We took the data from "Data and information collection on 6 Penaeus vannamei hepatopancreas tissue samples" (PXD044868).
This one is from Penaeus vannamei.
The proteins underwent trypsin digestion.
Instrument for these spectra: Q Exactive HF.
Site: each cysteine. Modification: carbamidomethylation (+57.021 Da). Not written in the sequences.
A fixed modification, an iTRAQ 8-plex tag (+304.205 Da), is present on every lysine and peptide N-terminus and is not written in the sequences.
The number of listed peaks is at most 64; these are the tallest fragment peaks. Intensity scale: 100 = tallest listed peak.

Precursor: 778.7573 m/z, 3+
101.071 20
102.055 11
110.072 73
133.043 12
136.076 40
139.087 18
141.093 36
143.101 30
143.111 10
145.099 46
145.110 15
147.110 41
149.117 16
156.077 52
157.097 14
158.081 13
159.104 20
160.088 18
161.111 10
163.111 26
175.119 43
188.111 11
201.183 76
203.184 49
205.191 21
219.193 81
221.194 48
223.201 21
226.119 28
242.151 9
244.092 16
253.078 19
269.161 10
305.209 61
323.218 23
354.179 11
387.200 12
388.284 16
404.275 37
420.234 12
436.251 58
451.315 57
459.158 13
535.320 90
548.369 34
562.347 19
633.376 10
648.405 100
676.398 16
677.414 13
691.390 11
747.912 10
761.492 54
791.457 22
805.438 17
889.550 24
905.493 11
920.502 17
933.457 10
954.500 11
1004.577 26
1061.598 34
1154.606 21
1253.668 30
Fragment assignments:
y2 +KP 548.369
y3 +E 677.414
y4 +N 791.457
y5 +E 920.502
b1 +M 436.251
b2 +V 535.320
b3 +I 648.405
b4 +I 761.492
b5 +Q 889.550
b6 +D 1004.577
b7 +G 1061.598
internal-PQQ 354.179
internal-NEK 676.398
internal-ENEK 805.438
immonium Q 101.071
immonium E 102.055
Candidate: MVIIQDGPQQENEKP - very high
Mods: only the fixed ones
Precursor mass error: -0.4 ppm
Matched intensity: 30%
Bond coverage: 11 of 14
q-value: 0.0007
Protein: K Homology domain-containing protein (C7M84_014739, A0A3R7LZ45)
Protein positions: 71-85
Peptide ends: one end was not made by the enzyme
Stretches of unproven order: P8-Q10, K14-P15